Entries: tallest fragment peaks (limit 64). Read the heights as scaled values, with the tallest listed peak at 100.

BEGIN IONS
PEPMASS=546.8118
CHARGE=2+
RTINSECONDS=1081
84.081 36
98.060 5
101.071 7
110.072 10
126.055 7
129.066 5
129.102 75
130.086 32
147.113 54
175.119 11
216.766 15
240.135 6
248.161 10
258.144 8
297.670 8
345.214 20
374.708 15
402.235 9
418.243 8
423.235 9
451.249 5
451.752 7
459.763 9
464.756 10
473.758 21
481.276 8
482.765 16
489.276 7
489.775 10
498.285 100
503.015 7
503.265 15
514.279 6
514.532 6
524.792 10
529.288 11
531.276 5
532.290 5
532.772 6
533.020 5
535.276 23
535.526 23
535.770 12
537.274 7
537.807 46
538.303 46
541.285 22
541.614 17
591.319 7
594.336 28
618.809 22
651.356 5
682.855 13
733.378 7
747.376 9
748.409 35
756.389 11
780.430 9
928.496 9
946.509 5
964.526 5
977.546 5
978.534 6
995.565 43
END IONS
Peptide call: PPARTAPGPTK
Chance of being right: 0.99
Mods: none | Precursor mass error: +0.3 ppm | Explained intensity: 62% | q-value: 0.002 | Species: Mus musculus | Residues the ladder does not order: P2-A6
Fragment assignments:
* 147.11 = y1
* 248.16 = y2
* 345.21 = y3
* 402.24 = y4
* 995.57 = y10
* 498.29 = y10^2+
* 594.34 = b6
* 297.67 = b6^2+
* 748.41 = b8
* 374.71 = b8^2+
* 423.24 = b9^2+
* 946.51 = b10
* 473.76 = b10^2+
* 129.10 = y1-H2O
* 130.09 = y1-NH3
* 481.28 = y5-H2O
* 977.55 = y10-H2O
* 978.53 = y10-NH3
* 489.28 = y10-H2O^2+
* 489.78 = y10-NH3^2+
* 928.50 = b10-H2O
* 464.76 = b10-H2O^2+
* 537.81 = prec-H2O^2+
* 538.30 = prec-NH3^2+
* 84.08 = imm K-NH3

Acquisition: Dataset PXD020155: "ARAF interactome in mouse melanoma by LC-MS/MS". The sample originates from Mus musculus. Conditions of this sample: strain: NRAS-mutated mouse melanoma cells; material: cultured melanoma cells; medium: HAM F-12 with 10% fetal bovine serum; extract: anti-ARAF immunoprecipitation, on-bead tryptic digest. Peptides were produced with trypsin as the protease. Data were collected with HCD fragmentation on Q Exactive HF-X.